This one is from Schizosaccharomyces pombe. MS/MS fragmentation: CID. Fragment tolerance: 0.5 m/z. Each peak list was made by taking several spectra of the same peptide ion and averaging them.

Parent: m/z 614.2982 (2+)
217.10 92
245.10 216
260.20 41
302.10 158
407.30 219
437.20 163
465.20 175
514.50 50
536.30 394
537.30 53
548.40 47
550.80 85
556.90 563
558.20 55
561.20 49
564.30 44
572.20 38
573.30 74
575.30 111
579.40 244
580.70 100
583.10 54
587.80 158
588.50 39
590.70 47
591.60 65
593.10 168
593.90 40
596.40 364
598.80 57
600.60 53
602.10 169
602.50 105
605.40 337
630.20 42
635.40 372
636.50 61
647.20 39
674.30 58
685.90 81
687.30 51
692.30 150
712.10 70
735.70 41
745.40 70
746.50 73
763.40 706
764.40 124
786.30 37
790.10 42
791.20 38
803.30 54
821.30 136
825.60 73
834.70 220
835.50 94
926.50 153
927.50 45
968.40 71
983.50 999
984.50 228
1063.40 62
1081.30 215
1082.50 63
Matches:
* DEGYQVEFLK (prob. 99%)
PTMs: none
Formula: C56H82N12O19
Theoretical neutral mass: 1226.5819 Da
Protein match: Putative D-3-phosphoglycerate dehydrogenase (SPCC364.07, P87228)
Position in protein: 74-83
Organism: Schizosaccharomyces pombe
Residues the ladder does not order: L9-K10
Matched peaks:
- 260.20: y2
- 407.30: y3
- 536.30: y4
- 635.40: y5
- 763.40: y6
- 926.50: y7
- 983.50: y8
- 556.90: y9 2+
- 245.10: b2
- 302.10: b3
- 465.20: b4
- 593.10: b5
- 692.30: b6
- 821.30: b7
- 968.40: b8
- 745.40: y6-H2O
- 746.50: y6-NH3
- 575.30: b5-H2O
- 674.30: b6-H2O
- 803.30: b7-H2O
- 1063.40: b9-H2O
- 217.10: a2
- 437.20: a4
- 605.40: parent-H2O 2+
- 537.30: y4 isotope
- 593.90: b5 isotope
- 636.50: y5 isotope
- 764.40: y6 isotope
- 927.50: y7 isotope
- 984.50: y8 isotope